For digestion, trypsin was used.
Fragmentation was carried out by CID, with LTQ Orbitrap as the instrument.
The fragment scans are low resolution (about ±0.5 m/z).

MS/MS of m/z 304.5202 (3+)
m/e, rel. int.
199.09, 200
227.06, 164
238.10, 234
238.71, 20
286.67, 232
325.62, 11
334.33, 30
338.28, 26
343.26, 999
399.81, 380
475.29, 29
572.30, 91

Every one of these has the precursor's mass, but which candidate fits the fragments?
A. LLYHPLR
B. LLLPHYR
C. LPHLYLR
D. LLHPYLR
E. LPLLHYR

B, peptide LLLPHYR.

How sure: secure, 99%
What each peak is:
- 199.09: a2
- 227.06: b2
- 238.10: y3 2+
- 286.67: y4 2+
- 334.33: y5-H2O 2+
- 338.28: y2
- 343.26: y5 2+
- 399.81: y6 2+
- 475.29: y3
- 572.30: y4